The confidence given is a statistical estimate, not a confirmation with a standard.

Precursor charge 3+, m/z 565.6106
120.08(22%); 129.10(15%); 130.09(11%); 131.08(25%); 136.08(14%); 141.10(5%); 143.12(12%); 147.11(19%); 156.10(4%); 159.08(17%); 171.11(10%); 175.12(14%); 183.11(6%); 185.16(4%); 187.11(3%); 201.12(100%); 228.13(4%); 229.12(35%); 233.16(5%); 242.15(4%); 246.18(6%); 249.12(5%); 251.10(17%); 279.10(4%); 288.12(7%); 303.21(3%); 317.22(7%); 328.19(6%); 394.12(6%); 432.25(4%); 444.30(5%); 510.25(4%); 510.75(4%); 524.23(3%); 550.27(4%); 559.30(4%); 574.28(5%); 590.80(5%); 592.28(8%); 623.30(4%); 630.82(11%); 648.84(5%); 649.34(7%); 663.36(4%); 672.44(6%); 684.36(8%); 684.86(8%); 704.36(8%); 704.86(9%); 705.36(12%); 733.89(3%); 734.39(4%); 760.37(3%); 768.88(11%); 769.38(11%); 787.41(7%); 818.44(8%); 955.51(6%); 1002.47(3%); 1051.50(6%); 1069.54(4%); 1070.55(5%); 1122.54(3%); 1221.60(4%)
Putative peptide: SAEFLQAMEEDRIR
Confidence: confident
Modifications: none | Molecular formula: C71H115N21O25S | Mass error: +0.4 ppm | Cleavages seen: 7 of 13 | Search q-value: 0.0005 | Observed mass: 1693.810 Da | Stretches of unproven order: S1-A2, A7-D11, R12-I13
Fragment ions:
120.08(22%) [imm(F)]; 129.10(15%) [n/a]; 130.09(11%) [n/a]; 131.08(25%) [a2]; 136.08(14%) [n/a]; 141.10(5%) [n/a]; 143.12(12%) [n/a]; 147.11(19%) [n/a]; 156.10(4%) [n/a]; 159.08(17%) [b2]; 171.11(10%) [n/a]; 175.12(14%) [y1]; 183.11(6%) [n/a]; 185.16(4%) [n/a]; 187.11(3%) [n/a]; 201.12(100%) [n/a]; 228.13(4%) [n/a]; 229.12(35%) [n/a]; 233.16(5%) [n/a]; 242.15(4%) [n/a]; 246.18(6%) [n/a]; 249.12(5%) [n/a]; 251.10(17%) [n/a]; 279.10(4%) [n/a]; 288.12(7%) [b3]; 303.21(3%) [n/a]; 317.22(7%) [n/a]; 328.19(6%) [n/a]; 394.12(6%) [n/a]; 432.25(4%) [n/a]; 444.30(5%) [y3]; 510.25(4%) [y8++]; 510.75(4%) [y8++ isotope]; 524.23(3%) [n/a]; 550.27(4%) [n/a]; 559.30(4%) [n/a]; 574.28(5%) [y9++]; 590.80(5%) [n/a]; 592.28(8%) [n/a]; 623.30(4%) [n/a]; 630.82(11%) [y10++]; 648.84(5%) [n/a]; 649.34(7%) [n/a]; 663.36(4%) [n/a]; 672.44(6%) [n/a]; 684.36(8%) [n/a]; 684.86(8%) [n/a]; 704.36(8%) [y11++]; 704.86(9%) [y11++ isotope]; 705.36(12%) [y11++ 2nd isotope]; 733.89(3%) [n/a]; 734.39(4%) [n/a]; 760.37(3%) [n/a]; 768.88(11%) [y12++]; 769.38(11%) [y12++ isotope]; 787.41(7%) [n/a]; 818.44(8%) [n/a]; 955.51(6%) [n/a]; 1002.47(3%) [y8-NH3]; 1051.50(6%) [n/a]; 1069.54(4%) [n/a]; 1070.55(5%) [n/a]; 1122.54(3%) [n/a]; 1221.60(4%) [n/a]

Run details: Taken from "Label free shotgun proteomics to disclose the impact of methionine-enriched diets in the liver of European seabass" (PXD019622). The biological source of the sample is Dicentrarchus labrax. Sample details: material: liver; time: 85 days of feeding. Cleaved with trypsin. Measurements were performed with Q Exactive as the instrument.